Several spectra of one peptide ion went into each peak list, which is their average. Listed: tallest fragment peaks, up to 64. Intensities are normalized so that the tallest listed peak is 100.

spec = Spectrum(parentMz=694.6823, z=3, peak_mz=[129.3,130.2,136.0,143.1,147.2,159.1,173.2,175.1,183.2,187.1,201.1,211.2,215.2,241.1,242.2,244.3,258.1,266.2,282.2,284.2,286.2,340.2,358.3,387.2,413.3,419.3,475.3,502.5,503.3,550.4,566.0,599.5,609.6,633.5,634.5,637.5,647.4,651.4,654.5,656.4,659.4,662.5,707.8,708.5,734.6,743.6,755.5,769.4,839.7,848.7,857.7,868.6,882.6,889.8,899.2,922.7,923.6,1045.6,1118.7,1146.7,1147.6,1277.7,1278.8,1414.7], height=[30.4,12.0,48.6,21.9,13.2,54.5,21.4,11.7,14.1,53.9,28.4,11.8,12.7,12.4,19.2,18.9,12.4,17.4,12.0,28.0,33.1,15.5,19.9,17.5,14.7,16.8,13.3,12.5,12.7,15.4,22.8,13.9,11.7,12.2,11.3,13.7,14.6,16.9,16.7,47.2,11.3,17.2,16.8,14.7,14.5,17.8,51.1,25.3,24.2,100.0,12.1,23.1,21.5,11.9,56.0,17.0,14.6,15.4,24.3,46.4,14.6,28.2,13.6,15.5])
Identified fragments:
  147.2 y1 +K
  284.2 y2 +H
  413.3 y3 +E
  654.5 y5 +QL
  769.4 y6 +D
  882.6 y7 +I
  1045.6 y8 +Y
  1146.7 y9 +T
  1277.7 y10 +M
  1414.7 y11 +H
  707.8 y11++
  743.6 y12++ +A
  848.7 y14++ +PL
  899.2 y15++ +T
  656.4 y17+++ +AV
  187.1 b2 +DA
  286.2 b3 +V
  387.2 b4 +T
  129.3 y1-H2O
  266.2 y2-H2O
  734.6 y12-H2O++
  159.1 a2
  136.0 imm(Y)
  1147.6 y9 iso1
  1278.8 y10 iso1
Top hit: DAVTPLAHMTYIDQLEHK
Posterior probability: 99%
Modified residues: none; Chemical formula: C92H144N24O29S; Backbone bonds with an ion: 15 of 17

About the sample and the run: The sample was prepared from Zea mays. The data were collected using HCD fragmentation. Fragment m/z values are accurate only to about 0.5.